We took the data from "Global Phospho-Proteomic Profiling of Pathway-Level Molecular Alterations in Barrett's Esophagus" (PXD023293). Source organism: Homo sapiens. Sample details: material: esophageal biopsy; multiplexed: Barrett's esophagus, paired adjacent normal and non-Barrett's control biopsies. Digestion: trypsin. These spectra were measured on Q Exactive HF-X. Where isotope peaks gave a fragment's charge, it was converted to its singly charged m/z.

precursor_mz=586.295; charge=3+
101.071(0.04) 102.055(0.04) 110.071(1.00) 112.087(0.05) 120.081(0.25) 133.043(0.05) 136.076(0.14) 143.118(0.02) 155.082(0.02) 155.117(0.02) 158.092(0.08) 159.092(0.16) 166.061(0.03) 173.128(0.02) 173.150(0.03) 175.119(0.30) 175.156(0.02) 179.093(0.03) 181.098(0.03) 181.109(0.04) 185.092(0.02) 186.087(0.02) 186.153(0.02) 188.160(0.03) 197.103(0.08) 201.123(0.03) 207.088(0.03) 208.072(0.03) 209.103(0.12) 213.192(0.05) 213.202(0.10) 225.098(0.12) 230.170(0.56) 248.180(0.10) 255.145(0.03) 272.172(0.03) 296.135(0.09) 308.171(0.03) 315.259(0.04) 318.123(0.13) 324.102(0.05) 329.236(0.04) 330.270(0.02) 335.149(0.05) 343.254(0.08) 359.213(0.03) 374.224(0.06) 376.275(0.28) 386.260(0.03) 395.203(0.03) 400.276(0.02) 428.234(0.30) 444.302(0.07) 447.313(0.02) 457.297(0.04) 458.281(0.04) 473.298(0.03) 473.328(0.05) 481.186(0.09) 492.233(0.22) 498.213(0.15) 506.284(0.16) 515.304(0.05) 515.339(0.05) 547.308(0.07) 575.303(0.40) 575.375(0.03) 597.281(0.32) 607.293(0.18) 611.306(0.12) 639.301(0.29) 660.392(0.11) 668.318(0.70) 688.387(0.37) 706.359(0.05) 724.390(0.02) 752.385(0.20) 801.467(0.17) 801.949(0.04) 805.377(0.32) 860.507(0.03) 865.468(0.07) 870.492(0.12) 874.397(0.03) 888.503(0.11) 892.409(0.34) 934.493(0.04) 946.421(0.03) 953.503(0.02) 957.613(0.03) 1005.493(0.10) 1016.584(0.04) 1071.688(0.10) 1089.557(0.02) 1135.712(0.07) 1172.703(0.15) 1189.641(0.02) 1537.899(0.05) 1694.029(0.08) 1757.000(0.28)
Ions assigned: 175.119 y1 +R; 335.149 y2 +C(+57.02); 498.213 y3 +Y; 597.281 y4 +V; 668.318 y5 +A; 805.377 y6 +H; 892.409 y7 +S; 1005.493 y8 +L; 492.233 b2 +(+229.16)-M(+15.99)D; 639.301 b3 +F; 752.385 b4 +I; 865.468 b5 +L; 1089.557 b7 +SH; 158.092 y1-NH3; 318.123 y2-NH3; 481.186 y3-NH3; 874.397 y7-H2O; 428.234 b2-CH4SO; 575.303 b3-CH4SO; 688.387 b4-CH4SO; 801.467 b5-CH4SO; 888.503 b6-CH4SO; 934.493 b6-H2O; 611.306 a3; 724.390 a4; 173.128 internal-LS-CO; 181.109 internal-HA-CO; 197.103 internal-SH-CO; 201.123 internal-LS; 207.088 internal-SH-H2O; 209.103 internal-HA; 225.098 internal-SH; 296.135 internal-SHA; 308.171 internal-HAV; 324.102 internal-YC(+57.02); 395.203 internal-SHAV; 110.071 Imm-H; 112.087 Imm-R-NH3; 120.081 Imm-F; 133.043 Imm-C(cam); 136.076 Imm-Y; 230.170 tag ion
Likeliest peptide: (+229.16)-M(+15.99)DFILSHAVYC(+57.02)R
How sure: almost certain, 99%
PTMs: a TMT 6/10/11-plex tag on the N-terminus, oxidation on M1 and carbamidomethylation on C11
Molecular formula: C75[13C]4H122N19[15N]O21S2
Bond coverage: 10 of 11
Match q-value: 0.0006
From protein: UDP-glucose:glycoprotein glucosyltransferase 1 (UGGT1, Q9NYU2)
Location: 870-881
Protein's organism: Homo sapiens
Measured neutral mass: 1755.863 Da
Residues whose order the peaks leave open: M1-D2